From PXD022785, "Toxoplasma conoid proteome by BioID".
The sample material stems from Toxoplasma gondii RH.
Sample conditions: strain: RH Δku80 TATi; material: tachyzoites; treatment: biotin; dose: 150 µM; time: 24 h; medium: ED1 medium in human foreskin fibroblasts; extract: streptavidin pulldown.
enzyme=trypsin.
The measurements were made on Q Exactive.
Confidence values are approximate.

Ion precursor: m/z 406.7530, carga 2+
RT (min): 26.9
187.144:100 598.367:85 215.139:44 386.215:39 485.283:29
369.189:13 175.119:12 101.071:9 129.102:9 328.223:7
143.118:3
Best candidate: TLLVPNR (98%)
Modifications: none | Precursor error: -0.2 ppm | Intensity explained: 94% | Backbone bonds with an ion: 4 of 6 | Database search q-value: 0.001 | Protein: Internalin, putative (BN1205_041350, B9QR23) | Position in protein: 87-93 | Residues whose order the peaks leave open: T1-L2, P5-N6
Annotation:
| m/z | ion |
|---|---|
| 175.119 | y1+ |
| 386.215 | y3+ |
| 485.283 | y4+ |
| 598.367 | y5+ |
| 215.139 | b2+ |
| 328.223 | b3+ |
| 369.189 | y3-NH3+ |
| 187.144 | a2+ |